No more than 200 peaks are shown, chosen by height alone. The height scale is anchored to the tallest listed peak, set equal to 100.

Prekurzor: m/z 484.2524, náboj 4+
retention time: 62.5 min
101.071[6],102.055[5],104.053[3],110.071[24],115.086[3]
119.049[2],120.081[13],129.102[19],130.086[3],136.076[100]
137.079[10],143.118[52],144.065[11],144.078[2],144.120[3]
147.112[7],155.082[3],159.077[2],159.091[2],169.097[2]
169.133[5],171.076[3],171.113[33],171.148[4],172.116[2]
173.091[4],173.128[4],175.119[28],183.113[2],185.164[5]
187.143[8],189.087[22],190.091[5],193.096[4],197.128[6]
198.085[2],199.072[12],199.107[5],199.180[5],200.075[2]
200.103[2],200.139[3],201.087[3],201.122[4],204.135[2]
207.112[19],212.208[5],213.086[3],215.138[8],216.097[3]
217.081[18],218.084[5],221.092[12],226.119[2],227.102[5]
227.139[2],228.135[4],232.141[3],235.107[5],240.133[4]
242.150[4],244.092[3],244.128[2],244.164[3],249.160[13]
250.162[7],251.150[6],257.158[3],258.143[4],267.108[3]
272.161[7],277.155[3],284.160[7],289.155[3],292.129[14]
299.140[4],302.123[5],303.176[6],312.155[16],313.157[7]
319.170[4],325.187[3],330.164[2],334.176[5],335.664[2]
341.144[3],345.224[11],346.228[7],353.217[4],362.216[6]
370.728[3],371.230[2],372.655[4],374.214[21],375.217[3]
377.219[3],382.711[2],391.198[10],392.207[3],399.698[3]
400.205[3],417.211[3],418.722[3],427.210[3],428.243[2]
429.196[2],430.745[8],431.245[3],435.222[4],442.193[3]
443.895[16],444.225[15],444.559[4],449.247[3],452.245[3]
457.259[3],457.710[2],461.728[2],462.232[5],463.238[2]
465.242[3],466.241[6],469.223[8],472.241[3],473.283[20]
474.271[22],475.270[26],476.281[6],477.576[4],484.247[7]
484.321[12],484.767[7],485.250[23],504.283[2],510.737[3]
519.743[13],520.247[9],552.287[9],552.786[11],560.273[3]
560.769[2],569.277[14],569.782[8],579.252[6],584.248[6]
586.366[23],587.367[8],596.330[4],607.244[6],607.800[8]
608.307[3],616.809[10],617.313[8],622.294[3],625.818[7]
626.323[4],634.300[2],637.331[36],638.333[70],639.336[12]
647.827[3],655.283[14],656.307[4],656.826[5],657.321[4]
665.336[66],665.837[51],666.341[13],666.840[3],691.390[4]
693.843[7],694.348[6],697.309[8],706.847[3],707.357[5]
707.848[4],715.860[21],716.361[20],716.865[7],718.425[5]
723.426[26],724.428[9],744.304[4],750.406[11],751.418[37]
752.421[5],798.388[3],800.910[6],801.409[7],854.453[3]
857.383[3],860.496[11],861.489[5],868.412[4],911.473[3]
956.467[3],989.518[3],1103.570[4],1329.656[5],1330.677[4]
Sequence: VAYGITPENEHHLVAQR - secure
Modified residues: none; Chemical formula: C85H132N26O26; Cleavages seen: 15 of 16; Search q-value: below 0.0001; Source protein: Sodium-dependent noradrenaline transporter (Slc6a2, O55192); Location: 588-604; Protein's organism: Mus musculus
Fragment annotation: 175.119 [y1] | 303.176 [y2] | 374.214 [y3] | 473.283 [y4] | 586.366 [y5] | 723.426 [y6] | 362.216 [y6++] | 430.745 [y7++] | 989.518 [y8] | 1103.570 [y9] | 552.287 [y9++] | 616.809 [y10++] | 1329.656 [y11] | 665.336 [y11++] | 443.895 [y11+++] | 715.860 [y12++] | 477.576 [y12+++] | 800.910 [y14++] | 171.113 [b2] | 334.176 [b3] | 391.198 [b4] | 504.283 [b5] | 607.800 [y10-H2O++] | 656.826 [y11-NH3++] | 706.847 [y12-H2O++] | 143.118 [a2] | 187.143 [internal-IT-CO] | 193.096 [internal-YG-CO] | 197.128 [internal-IT-H2O] | 199.107 [internal-TP] | 200.103 [internal-AQ] | 207.112 [internal-AY-CO] | 215.138 [internal-IT] | 216.097 [internal-EN-CO] | 221.092 [internal-YG] | 227.102 [internal-PE] | 235.107 [internal-AY] | 244.092 [internal-EN] | 251.150 [internal-HL] | 267.108 [internal-EH] | 272.161 [internal-GIT] | 292.129 [internal-AYG] | 341.144 [internal-PEN] | 435.222 [internal-YGIT] | 442.193 [internal-TPEN] | 607.244 [internal-PENEH] | 744.304 [internal-PENEHH] | 101.071 [imm. Q] | 102.055 [imm. E] | 110.071 [imm. H] | 136.076 [imm. Y] | 137.079 [imm. Y 13C] | 144.120 [a2 13C] | 172.116 [b2 13C] | 375.217 [y3 13C] | 431.245 [y7++ 13C] | 444.225 [y11+++ 13C] | 444.559 [y11+++ 13C2] | 552.786 [y9++ 13C] | 587.367 [y5 13C] | 608.307 [y10-H2O++ 13C] | 617.313 [y10++ 13C] | 665.837 [y11++ 13C] | 666.341 [y11++ 13C2] | 666.840 [y11++ 13C3] | 716.361 [y12++ 13C] | 716.865 [y12++ 13C2] | 724.428 [y6 13C] | 801.409 [y14++ 13C]

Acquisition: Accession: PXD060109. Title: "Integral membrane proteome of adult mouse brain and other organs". Sample organism: Mus musculus. Experimental condition: genotype: wild type; material: lung; extract: integral membrane fraction (carbonate-extracted); time: adult. Protease for the digest: trypsin.